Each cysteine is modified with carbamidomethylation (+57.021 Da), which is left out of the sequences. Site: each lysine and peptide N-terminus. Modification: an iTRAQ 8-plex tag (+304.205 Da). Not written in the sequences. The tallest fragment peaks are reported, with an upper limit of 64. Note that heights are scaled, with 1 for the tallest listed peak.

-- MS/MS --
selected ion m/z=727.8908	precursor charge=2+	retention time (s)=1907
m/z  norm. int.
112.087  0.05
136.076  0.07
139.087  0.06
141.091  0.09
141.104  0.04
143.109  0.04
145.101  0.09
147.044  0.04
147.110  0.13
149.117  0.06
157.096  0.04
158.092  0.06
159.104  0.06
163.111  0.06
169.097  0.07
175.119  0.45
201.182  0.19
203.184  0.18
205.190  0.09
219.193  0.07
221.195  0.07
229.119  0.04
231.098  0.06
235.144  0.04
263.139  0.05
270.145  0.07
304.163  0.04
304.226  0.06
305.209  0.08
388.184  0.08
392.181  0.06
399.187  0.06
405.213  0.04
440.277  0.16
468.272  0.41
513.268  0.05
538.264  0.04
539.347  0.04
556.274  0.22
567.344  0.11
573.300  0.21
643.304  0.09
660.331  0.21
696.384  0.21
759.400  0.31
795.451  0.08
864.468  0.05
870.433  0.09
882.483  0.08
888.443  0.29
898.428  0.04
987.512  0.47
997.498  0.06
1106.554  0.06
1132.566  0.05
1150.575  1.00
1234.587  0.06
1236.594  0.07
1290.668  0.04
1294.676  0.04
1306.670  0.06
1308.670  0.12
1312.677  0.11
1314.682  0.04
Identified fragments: y1 (175.12) | y2 (304.16) | y3 (405.21) | y5 (573.30) | y6 (660.33) | y7 (759.40) | y8 (888.44) | y9 (987.51) | b1 (468.27) | b2 (567.34) | b3 (696.38) | b4 (795.45) | b5 (882.48) | y1-NH3 (158.09) | y3-NH3 (388.18) | y5-NH3 (556.27) | y6-NH3 (643.30) | y8-H2O (870.43) | a1 (440.28) | a2 (539.35) | int. PA-CO (141.10) | int. PA (169.10) | int. VE (229.12) | int. TE (231.10) | int. PAT (270.15) | int. PATE (399.19) | R-NH3 immonium (112.09) | Y immonium (136.08)
Candidate: YVEVSPATER (very strong, 99%)
Molecular formula: C57[13C]7H103N16[15N]O21 | Theoretical neutral mass: 1453.7720 Da | Bonds covered: 8 of 9 | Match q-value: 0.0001 | Residues the ladder does not order: P6-A7

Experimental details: The sample was prepared from Capra hircus. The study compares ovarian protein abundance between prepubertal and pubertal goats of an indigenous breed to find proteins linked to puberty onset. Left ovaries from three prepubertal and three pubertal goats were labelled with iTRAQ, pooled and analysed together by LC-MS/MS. The sample: strain: Anhui white goat; material: ovary; itraq mix: prepubertal and pubertal ovaries. Digestion: trypsin. Instrument used: Q Exactive HF.